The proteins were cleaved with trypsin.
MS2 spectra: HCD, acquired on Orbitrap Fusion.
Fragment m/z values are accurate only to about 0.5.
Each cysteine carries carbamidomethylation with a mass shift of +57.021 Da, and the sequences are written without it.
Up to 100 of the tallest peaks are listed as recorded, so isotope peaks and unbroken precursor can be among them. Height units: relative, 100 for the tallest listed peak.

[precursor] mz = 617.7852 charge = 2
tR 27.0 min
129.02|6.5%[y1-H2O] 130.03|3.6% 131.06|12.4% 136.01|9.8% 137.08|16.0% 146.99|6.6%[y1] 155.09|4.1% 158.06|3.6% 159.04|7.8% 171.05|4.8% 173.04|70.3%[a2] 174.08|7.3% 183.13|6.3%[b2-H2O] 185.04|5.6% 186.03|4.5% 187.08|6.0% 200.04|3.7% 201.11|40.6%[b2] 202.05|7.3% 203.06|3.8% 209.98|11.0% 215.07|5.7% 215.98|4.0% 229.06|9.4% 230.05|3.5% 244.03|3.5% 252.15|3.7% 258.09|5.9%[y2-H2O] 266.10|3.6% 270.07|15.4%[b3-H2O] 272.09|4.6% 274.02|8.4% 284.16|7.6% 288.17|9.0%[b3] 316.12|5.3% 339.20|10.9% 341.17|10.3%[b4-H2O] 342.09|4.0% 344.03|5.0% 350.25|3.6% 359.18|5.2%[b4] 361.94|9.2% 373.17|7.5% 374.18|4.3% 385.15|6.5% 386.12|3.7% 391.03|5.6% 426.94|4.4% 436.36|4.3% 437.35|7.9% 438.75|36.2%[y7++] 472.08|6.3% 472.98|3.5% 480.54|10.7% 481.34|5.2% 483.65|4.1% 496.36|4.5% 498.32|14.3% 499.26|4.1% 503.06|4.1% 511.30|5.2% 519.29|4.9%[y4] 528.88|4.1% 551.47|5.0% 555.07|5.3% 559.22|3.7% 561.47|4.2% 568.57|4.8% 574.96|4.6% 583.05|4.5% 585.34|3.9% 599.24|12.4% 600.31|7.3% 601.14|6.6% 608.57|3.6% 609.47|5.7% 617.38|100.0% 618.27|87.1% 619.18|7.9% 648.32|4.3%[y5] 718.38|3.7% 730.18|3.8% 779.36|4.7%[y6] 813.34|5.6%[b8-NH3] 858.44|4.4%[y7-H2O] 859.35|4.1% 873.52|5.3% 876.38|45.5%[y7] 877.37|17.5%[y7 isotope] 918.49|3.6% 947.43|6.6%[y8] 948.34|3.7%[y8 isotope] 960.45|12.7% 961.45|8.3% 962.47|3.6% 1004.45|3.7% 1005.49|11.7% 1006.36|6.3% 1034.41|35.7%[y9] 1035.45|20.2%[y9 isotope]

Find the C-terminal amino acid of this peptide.
Lysine [K].

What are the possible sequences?
SISAPMENEEK
Confidence: 0.99

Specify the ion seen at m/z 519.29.
The signal at m/z 519.29 is annotated y4: the last 4 residues (NEEK), charge 1+.